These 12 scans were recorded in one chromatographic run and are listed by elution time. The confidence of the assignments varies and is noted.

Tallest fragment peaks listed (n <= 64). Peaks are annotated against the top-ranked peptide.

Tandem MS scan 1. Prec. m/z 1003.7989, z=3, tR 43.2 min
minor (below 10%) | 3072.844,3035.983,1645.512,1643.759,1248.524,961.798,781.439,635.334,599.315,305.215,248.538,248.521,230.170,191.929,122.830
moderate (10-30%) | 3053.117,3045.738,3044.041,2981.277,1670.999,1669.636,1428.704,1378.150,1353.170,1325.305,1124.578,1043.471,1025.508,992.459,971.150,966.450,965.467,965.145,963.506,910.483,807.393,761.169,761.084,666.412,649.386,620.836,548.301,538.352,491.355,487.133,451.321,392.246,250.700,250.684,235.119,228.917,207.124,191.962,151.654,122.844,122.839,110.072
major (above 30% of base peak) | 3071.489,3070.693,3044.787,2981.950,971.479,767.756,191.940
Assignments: 451.321 y1+ +K[+304.2071] | 538.352 y2+ +S | 666.412 y3+ +Q | 781.439 y4+ +D | 910.483 y5+ +E | 1025.508 y6+ +D | 1124.578 y7+ +V | 1643.759 y12+ | 392.246 b1+ +[+304.2071]-S | 649.386 y3-NH3+ | 966.450 y15-NH3++ | 548.301 b3-H3PO4+ | 963.506 b7-H3PO4+ | 1043.471 b7-H2O+ | 599.315 b9-H3PO4++ | 807.393 b13-H3PO4++ | 971.150 parent-H3PO4+++ | 110.072 Imm-H | 305.215 intact tag | 971.479 parent-H3PO4+++ M+1
Proposed sequence: [+304.2071]-SSS[+79.9663]LSNTPHASEESSVDEDQSK[+304.2071] (uncertain); [+304.2071]-SS[+79.9663]SLSNTPHASEESSVDEDQSK[+304.2071] (outside chance); [+304.2071]-SSSLS[+79.9663]NTPHASEESSVDEDQSK[+304.2071] (outside chance)
The site of the modification is ambiguous.
Protein: Protein phosphatase Slingshot homolog 2 (Ssh2, Q5SW75)
Organism: Mus musculus

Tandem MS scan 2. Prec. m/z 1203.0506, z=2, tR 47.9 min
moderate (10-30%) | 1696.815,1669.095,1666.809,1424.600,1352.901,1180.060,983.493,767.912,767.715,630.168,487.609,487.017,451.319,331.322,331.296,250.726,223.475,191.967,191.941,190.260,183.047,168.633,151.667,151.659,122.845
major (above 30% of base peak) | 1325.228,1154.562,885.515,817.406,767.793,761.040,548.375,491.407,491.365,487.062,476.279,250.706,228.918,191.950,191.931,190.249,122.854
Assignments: 451.319 y1+ +K[+304.2071] | 548.375 y2+ +P | 983.493 y6+ | 476.279 b2+ +[+304.2071]-GN | 817.406 b5+ +PED | 885.515 y6-H3PO4+
Proposed sequence: [+304.2071]-GNPEDSC[+57.0215]ASEAPGNS[+79.9663]PK[+304.2071] (probable)
Formula: C83[13C]14H156N23[15N]4O39PS
Calculated monoisotopic mass: 2404.0863 Da
Precursor error: +0.1 ppm
Bonds covered: 5 of 16
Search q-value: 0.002
Protein: Cystin-1 (Cys1, Q8R4T1)
Organism: Mus musculus
Stretches of unproven order: G1-N2, P3-D5, S6-A11, P12-S15

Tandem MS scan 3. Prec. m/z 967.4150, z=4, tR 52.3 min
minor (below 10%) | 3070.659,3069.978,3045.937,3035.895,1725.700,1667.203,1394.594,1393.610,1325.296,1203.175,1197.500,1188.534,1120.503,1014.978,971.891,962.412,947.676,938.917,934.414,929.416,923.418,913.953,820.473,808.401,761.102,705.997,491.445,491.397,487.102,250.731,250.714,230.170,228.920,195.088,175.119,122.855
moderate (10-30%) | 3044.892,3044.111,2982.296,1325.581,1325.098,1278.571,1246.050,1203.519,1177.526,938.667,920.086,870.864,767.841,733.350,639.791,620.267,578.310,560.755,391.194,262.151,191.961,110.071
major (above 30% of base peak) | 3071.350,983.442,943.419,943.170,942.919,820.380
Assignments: 175.119 y1+ +R | 262.151 y2+ +S | 391.194 y3+ +E | 620.267 y5+ +ND | 733.350 y6+ +I | 820.380 y7+ +S | 983.442 y8+ +Y | 1120.503 y9+ +H | 560.755 y9++ | 1177.526 y10+ +G | 1278.571 y11+ +T | 639.791 y11++ | 1393.610 y12+ +D | 870.864 y15++ +SME | 971.891 y17++ +SD | 578.310 b3+ +[+304.2071]-GTD | 808.401 b5+ +TE | 1394.594 y22-NH3++ | 913.953 b12-H3PO4++ | 1014.978 b14-H3PO4++ | 1188.534 b17-H3PO4++ | 1246.050 b18-H3PO4++ | 1325.098 b20-H3PO4++ | 942.919 parent-H3PO4++++ | 195.088 internal-GH | 110.071 Imm-H | 943.170 parent-H3PO4++++ M+1 | 943.419 parent-H3PO4++++ M+2
Proposed sequence: [+304.2071]-GTDTES[+79.9663]SGEEK[+304.2071]DSDSMEDTGHYSINDESR (favoured); [+304.2071]-GTDTESS[+79.9663]GEEK[+304.2071]DSDSMEDTGHYSINDESR (outside chance)
The site of the modification is ambiguous.
Protein: DDB1- and CUL4-associated factor 8 (Dcaf8, Q8N7N5)
Organism: Mus musculus

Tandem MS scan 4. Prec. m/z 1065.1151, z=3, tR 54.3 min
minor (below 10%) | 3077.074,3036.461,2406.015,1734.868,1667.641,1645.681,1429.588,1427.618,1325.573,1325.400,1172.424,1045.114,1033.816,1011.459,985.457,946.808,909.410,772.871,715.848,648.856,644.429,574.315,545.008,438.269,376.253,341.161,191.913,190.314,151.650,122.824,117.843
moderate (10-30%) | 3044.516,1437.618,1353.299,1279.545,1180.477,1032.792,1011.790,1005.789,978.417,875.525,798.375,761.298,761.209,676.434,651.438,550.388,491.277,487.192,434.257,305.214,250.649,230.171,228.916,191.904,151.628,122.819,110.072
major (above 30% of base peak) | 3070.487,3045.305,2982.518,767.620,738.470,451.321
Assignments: 451.321 y1+ +K[+304.2071] | 550.388 y2+ +V | 651.438 y3+ +T | 738.470 y4+ +S | 875.525 y5+ +H | 438.269 y5++ | 772.871 y10++ | 434.257 b1+ +[+304.2071]-E | 574.315 b3-H3PO4+ | 978.417 b6-H3PO4+ | 1180.477 b8-H3PO4+ | 1279.545 b9-H3PO4+ | 1437.618 b11-H3PO4+ | 110.072 Imm-H | 305.214 intact tag
Proposed sequence: [+304.2071]-EAS[+79.9663]C[+57.0215]DESDVGTNDYDM[+15.9949]EHSTVK[+304.2071] (probable); [+304.2071]-EASC[+57.0215]DES[+79.9663]DVGTNDYDM[+15.9949]EHSTVK[+304.2071] (outside chance)
The site of the modification is ambiguous.
Formula: C114[13C]14H200N29[15N]4O55PS2
Calculated monoisotopic mass: 3192.3398 Da
Precursor error: -5.1 ppm
Bonds covered: 7 of 21
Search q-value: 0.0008
Protein: Zinc finger and BTB domain-containing protein 18 (Zbtb18, Q9WUK6)
Organism: Mus musculus
Stretches of unproven order: A2-N12, D13-E17

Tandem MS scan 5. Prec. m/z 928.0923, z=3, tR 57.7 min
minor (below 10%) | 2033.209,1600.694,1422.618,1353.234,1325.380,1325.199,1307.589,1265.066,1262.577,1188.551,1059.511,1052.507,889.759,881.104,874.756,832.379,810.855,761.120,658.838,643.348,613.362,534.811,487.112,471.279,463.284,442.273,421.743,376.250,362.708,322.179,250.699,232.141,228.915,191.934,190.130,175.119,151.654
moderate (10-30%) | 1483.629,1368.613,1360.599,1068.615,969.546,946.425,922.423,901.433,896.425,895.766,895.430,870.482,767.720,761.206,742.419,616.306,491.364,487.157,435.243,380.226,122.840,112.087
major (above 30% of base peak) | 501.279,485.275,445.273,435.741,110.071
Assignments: 175.119 y1+ +R | 232.141 y2+ +G | 501.279 y5+ +PTA | 616.306 y6+ +D | 832.379 y8+ +TD | 946.425 y9+ +N | 1059.511 y10+ +L | 1188.551 y11+ +E | 442.273 b1+ +[+304.2071]-H | 643.348 b4+ +GGS | 322.179 b4++ | 742.419 b5+ +V | 870.482 b6+ +Q | 435.741 b6++ | 969.546 b7+ +V | 485.275 b7++ | 1068.615 b8+ +V | 534.811 b8++ | 362.708 b5-H2O++ | 922.423 parent-NH3+++ | 110.071 Imm-H | 112.087 Imm-R-NH3
Proposed sequence: [+304.2071]-HGGSVQVVSS[+79.9663]TNGELNTDDPTAGR (uncertain); [+304.2071]-HGGSVQVVS[+79.9663]STNGELNTDDPTAGR (outside chance); [+304.2071]-HGGSVQVVSST[+79.9663]NGELNTDDPTAGR (outside chance)
The site of the modification is ambiguous.
Protein: non-specific serine/threonine protein kinase (Csnk1g3, A0A494BAP2)
Organism: Mus musculus

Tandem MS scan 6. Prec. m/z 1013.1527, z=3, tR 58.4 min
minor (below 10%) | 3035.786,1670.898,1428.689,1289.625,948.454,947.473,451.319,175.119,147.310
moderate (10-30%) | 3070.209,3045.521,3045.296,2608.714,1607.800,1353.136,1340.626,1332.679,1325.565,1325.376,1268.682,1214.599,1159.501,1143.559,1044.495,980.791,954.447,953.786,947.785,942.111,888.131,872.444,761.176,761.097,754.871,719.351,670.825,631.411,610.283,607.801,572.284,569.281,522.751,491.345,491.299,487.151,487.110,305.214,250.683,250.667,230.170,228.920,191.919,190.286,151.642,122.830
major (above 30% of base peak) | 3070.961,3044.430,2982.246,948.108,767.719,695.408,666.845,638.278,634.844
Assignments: 451.319 y1+ +K[+304.2071] | 695.408 y3+ +PM[+15.9949] | 1332.679 y9+ | 666.845 y9++ | 872.444 b5+ | 1044.495 b7+ +GD | 522.751 b7++ | 1143.559 b8+ +V | 572.284 b8++ | 1214.599 b9+ +A | 607.801 b9++ | 631.411 y3-CH4SO+ | 1268.682 y9-CH4SO+ | 634.844 y9-CH4SO++ | 670.825 b11-H3PO4++ | 719.351 b12-H3PO4++ | 754.871 b13-H3PO4++ | 1607.800 b14-H3PO4+ | 638.278 internal-PPAEQD | 305.214 intact tag
Proposed sequence: [+304.2071]-SHVEDGDVAGS[+79.9663]PAVPPAEQDPM[+15.9949]K[+304.2071] (probable)
Formula: C114[13C]14H204N29[15N]4O47PS
Calculated monoisotopic mass: 3036.4397 Da
Precursor error: -1.1 ppm
Bonds covered: 7 of 22
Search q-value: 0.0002
Protein: Ribosome-binding protein 1 (Rrbp1, Q99PL5)
Organism: Mus musculus
Stretches of unproven order: S1-D5, G6-D7, G10-V14, P15-D20, P21-M22

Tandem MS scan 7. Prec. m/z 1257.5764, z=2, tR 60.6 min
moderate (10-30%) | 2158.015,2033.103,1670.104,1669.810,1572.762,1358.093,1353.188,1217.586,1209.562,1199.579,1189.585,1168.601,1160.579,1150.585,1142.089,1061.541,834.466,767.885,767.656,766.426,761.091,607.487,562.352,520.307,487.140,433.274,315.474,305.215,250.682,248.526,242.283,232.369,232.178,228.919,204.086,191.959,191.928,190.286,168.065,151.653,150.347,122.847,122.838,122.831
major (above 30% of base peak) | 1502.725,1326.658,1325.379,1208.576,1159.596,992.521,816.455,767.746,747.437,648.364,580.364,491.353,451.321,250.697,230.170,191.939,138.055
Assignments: 451.321 y1+ +K[+304.2071] | 580.364 y2+ +E | 766.426 y4+ +AD | 992.521 y6+ +PE | 433.274 b2+ +[+304.2071]-GA | 520.307 b3+ +S | 648.364 b4+ +Q | 747.437 b5+ +V | 562.352 y2-H2O+ | 1061.541 y7-H3PO4+ | 1502.725 y11-H3PO4+ | 816.455 b6-H3PO4+ | 1208.576 parent-H3PO4++ | 305.215 intact tag
Proposed sequence: [+304.2071]-GASQVS[+79.9663]PSEQS[+79.9663]PEADEK[+304.2071] (favoured); [+304.2071]-GASQVSPS[+79.9663]EQS[+79.9663]PEADEK[+304.2071] (outside chance)
The site of the modification is ambiguous.
Protein: E3 ubiquitin-protein ligase TTC3 (Ttc3, O88196)
Organism: Mus musculus

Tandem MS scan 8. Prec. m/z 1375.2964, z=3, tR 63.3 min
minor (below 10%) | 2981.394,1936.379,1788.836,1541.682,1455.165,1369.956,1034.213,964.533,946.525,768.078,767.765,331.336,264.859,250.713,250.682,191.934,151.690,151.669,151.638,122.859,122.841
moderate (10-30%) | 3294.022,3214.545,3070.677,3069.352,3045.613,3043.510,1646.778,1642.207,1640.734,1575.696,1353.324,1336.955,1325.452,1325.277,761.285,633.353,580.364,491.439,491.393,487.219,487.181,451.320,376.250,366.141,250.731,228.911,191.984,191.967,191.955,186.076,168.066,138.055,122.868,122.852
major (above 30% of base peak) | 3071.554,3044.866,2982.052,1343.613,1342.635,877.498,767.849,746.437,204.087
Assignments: 451.320 y1+ +K[+304.2071] | 580.364 y2+ +E | 877.498 y5+ +PEA | 964.533 y6+ +S | 376.250 b1+ +[+304.2071]-A | 633.353 b4+ +GEA | 746.437 b5+ +L | 946.525 y6-H2O+ | 1640.734 y30-H3PO4++ | 1342.635 parent-H3PO4+++
Proposed sequence: [+304.2071]-AGEALPGPAGHGAGGEDEEDEELS[+79.9663]RGDGDSPEAEK[+304.2071] (uncertain); [+304.2071]-AGEALPGPAGHGAGGEDEEDEELSRGDGDS[+79.9663]PEAEK[+304.2071] (outside chance)
The site of the modification is ambiguous.

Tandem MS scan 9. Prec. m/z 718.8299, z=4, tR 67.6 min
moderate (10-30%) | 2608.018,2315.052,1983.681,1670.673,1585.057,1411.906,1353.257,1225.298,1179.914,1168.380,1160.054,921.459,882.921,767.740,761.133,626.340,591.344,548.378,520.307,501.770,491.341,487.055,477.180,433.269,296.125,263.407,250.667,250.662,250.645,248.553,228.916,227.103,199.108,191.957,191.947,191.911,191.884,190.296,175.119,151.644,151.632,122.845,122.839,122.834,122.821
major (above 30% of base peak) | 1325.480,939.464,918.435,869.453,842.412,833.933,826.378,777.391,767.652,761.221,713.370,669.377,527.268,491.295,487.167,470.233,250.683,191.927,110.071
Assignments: 175.119 y1+ +R | 527.268 y4+ +SHQ | 626.340 y5+ +V | 713.370 y6+ +S | 842.412 y7+ +E | 939.464 y8+ +P | 470.233 y8++ | 433.269 b1+ +[+304.2071]-Q | 520.307 b2+ +S | 591.344 b3+ +A | 921.459 y8-H2O+ | 826.378 b13-H3PO4++ | 882.921 b14-H3PO4++ | 918.435 b15-H3PO4++ | 110.071 Imm-H
Proposed sequence: [+304.2071]-QSAS[+79.9663]FGS[+79.9663]PVHSEALAPESVSHQR (probable); [+304.2071]-QSASFGS[+79.9663]PVHS[+79.9663]EALAPESVSHQR (outside chance); [+304.2071]-QSAS[+79.9663]FGSPVHS[+79.9663]EALAPESVSHQR (outside chance)
The site of the modification is ambiguous.
Formula: C110[13C]7H185N33[15N]2O45P2
Calculated monoisotopic mass: 2871.2915 Da
Precursor error: -0.3 ppm
Bonds covered: 9 of 22
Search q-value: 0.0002
Protein: MKIAA4127 protein (Bltp3a, Q570Z6)
Organism: Mus musculus
Stretches of unproven order: S4-A15, S20-Q22

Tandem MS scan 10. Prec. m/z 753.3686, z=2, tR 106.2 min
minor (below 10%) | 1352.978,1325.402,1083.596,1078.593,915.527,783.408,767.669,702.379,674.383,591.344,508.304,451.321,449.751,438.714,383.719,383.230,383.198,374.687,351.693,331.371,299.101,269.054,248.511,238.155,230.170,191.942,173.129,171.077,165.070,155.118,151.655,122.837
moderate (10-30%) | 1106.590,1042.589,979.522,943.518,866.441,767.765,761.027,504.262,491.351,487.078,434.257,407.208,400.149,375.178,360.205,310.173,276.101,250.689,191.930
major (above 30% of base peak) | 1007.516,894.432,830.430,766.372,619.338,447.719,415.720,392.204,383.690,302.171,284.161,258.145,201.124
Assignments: 299.101 y2+ +S[+79.9663]L | 400.149 y3+ +T | 434.257 b1+ +[+304.2071]-E | 619.338 b3+ +GQ | 766.372 b4+ +M[+15.9949] | 894.432 b5+ +Q | 1007.516 b6+ +L | 1106.590 b7+ +V | 201.124 y2-H3PO4+ | 302.171 y3-H3PO4+ | 702.379 b4-CH4SO+ | 830.430 b5-CH4SO+ | 943.518 b6-CH4SO+ | 1042.589 b7-CH4SO+ | 591.344 a3+ | 866.441 a5+ | 979.522 a6+ | 1078.593 a7+
Proposed sequence: [+304.2071]-EGQM[+15.9949]QLVTS[+79.9663]L (secure)
Formula: C54[13C]7H106N13[15N]2O24PS
Calculated monoisotopic mass: 1504.7169 Da
Precursor error: +3.8 ppm
Bonds covered: 7 of 9
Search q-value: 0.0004
Protein: Adhesion G protein-coupled receptor L2 (Adgrl2, Q8JZZ7)
Organism: Mus musculus
Stretches of unproven order: G2-Q3, S9-L10

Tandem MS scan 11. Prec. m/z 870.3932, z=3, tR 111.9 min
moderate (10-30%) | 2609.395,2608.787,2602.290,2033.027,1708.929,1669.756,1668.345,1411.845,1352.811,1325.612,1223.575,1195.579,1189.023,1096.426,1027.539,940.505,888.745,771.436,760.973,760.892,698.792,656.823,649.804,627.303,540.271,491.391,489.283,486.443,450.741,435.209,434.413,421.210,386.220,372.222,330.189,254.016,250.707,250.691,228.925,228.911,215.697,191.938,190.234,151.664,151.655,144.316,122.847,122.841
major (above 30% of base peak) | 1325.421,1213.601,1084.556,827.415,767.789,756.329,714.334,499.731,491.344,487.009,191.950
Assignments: 540.271 y4+ | 627.303 y5+ +S | 714.334 y6+ +S | 827.415 y7+ +I | 940.505 y8+ +I | 1027.539 y9+ +S | 1084.556 y10+ +G | 1213.601 y11+ +E | 1096.426 b7+ | 1195.579 y11-H2O+ | 756.329 b5-H3PO4+
Proposed sequence: [+304.2071]-S[+79.9663]SAGS[+79.9663]LESNVEGSIISSPHMR (uncertain); [+304.2071]-S[+79.9663]S[+79.9663]AGSLESNVEGSIISSPHMR (outside chance); [+304.2071]-SS[+79.9663]AGS[+79.9663]LESNVEGSIISSPHMR (outside chance)
The site of the modification is ambiguous.
Protein: IQ motif and Sec7 domain 1 (Iqsec1, E9PUA3)
Organism: Mus musculus

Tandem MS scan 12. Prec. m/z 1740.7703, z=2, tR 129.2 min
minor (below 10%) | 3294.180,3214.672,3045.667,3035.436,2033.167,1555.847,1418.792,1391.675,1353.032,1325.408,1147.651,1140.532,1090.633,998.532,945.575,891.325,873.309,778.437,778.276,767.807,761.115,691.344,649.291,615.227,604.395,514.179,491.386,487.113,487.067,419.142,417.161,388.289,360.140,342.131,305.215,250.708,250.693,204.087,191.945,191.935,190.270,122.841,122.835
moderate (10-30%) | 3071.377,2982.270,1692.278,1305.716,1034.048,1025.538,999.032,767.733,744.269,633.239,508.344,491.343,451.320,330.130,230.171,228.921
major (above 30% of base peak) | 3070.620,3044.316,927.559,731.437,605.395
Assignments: 451.320 y1+ +K[+304.2071] | 508.344 y2+ +G | 605.395 y3+ +P | 1025.538 y7+ | 1140.532 y19++ | 330.130 b3+ +[+42.0106]-ASE | 417.161 b4+ +S | 633.239 b6+ +DT | 891.325 b8+ +EE | 731.437 y5-H3PO4+ | 927.559 y7-H3PO4+ | 1090.633 y8-H3PO4+ | 1147.651 y9-H3PO4+ | 1305.716 y11-H3PO4+ | 1418.792 y12-H3PO4+ | 1555.847 y13-H3PO4+ | 998.532 y17-H3PO4++ | 1034.048 y18-H3PO4++ | 514.179 b5-H2O+ | 615.227 b6-H2O+ | 744.269 b7-H2O+ | 873.309 b8-H2O+ | 342.131 internal-PED | 360.140 internal-TEE | 419.142 internal-SESD | 691.344 internal-PEDVHL | 305.215 intact tag | 999.032 y17-H3PO4++ M+1
Proposed sequence: [+42.0106]-ASESDTEEFYDAPEDVHLGTGYPVGS[+79.9663]PGK[+304.2071] (secure)
Formula: C143[13C]7H220N33[15N]2O58P
Calculated monoisotopic mass: 3479.5255 Da
Precursor error: +0.2 ppm
Bonds covered: 9 of 28
Protein: WD repeat-containing protein 44 (Wdr44, Q6NVE8)
Organism: Mus musculus
Stretches of unproven order: A1-E3, D5-T6, F9-Y10, D11-Y22, P23-S26

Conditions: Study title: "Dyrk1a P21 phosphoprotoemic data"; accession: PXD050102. Organism of origin: Mus musculus. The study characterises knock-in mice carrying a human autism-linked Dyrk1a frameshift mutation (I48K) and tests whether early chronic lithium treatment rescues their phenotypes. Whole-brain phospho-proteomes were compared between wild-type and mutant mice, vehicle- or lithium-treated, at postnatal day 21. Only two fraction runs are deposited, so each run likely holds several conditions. Protease for the digest: trypsin. Instrument used: Orbitrap Fusion. Fragmentation used: HCD.